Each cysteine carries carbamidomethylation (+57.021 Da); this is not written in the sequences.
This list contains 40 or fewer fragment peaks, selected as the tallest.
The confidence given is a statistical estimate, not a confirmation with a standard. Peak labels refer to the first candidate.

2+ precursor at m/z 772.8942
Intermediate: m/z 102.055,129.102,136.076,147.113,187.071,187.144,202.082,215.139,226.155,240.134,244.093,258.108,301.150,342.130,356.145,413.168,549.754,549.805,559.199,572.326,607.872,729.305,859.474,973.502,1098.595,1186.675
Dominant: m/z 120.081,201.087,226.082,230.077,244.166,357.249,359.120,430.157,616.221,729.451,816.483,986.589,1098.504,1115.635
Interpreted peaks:
244.17: y2
359.12: b3
816.48: y8
430.16: b4
986.59: y10
616.22: b6
230.08: b2
201.09: internal AE
357.25: y3
729.45: y7
1115.64: y11
1098.60: y11-NH3
559.20: b5
147.11: y1
1186.68: y12
187.14: internal TL-CO
729.31: b7
129.10: y1-H2O
102.06: imm E
215.14: internal TL
258.11: internal AEG
549.81: y11-NH3²⁺
202.08: a2
226.16: y2-H2O
187.07: internal EG
Candidate: [Carbamyl]-DAEAEGLSGTTLLPK (confidence 0.99)
Chemical formula: C65H109N17O26
Theoretical neutral mass: 1543.7730 Da
Precursor mass error: +0.6 ppm
Backbone bonds with an ion: 10 of 14
Source protein: Prenylated Rab acceptor protein 1 (RABAC1, Q9UI14)
Residues: 10-24
Taxon: Homo sapiens
Residues the ladder does not order: D1-A2, G9-L12

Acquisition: The sample material stems from Homo sapiens. Sample details: material: cells; strain: 143B.TK- and its rho0 derivative (mixed); method: SILAC labelling, Q Exactive; silac mix: rho0 cells versus parental 143B.TK- cells. Cleaved with trypsin. Fragmentation type: HCD.